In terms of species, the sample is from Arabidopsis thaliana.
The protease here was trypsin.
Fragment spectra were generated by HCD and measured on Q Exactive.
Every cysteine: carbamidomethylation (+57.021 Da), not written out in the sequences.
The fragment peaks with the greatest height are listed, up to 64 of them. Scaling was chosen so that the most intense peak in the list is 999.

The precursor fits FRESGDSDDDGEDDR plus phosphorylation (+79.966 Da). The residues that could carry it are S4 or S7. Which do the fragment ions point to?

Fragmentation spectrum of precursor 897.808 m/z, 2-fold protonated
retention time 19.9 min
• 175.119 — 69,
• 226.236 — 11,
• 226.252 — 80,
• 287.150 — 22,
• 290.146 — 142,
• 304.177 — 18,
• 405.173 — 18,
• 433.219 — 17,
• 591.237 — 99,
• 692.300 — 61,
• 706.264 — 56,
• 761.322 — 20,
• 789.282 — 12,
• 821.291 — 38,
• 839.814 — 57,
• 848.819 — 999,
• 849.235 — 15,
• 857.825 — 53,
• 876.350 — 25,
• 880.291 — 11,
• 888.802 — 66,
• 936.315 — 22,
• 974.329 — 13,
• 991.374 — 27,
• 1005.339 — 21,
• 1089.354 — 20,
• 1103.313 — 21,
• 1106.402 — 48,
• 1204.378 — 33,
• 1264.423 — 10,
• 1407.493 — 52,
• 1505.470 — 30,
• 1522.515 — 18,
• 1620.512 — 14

The fragment evidence, b(6) at 692.300 and y(9) at 1103.313, agrees with S7 but not with S4. The modification is assigned to S7: FRESGDS[Phospho]DDDGEDDR.

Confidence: 0.99
Peaks accounted for:
848.82  prec-H3PO4^2
290.15  y(2)
591.24  y(5)
175.12  y(1)
888.80  prec-H2O^2
692.30  b(6)
706.26  y(6)
1407.49  b(13)-H3PO4
1106.40  b(10)-H3PO4
821.29  y(7)
1204.38  b(10)
1505.47  b(13)
991.37  b(9)-H3PO4
876.35  b(8)-H3PO4
287.15  b(2)-NH3
936.32  y(8)
1103.31  y(9)
1005.34  y(9)-H3PO4
761.32  b(7)-H3PO4
1089.35  b(9)
1522.52  b(14)-H3PO4
405.17  y(3)
304.18  b(2)
433.22  b(3)
974.33  b(8)
1264.42  y(12)-H3PO4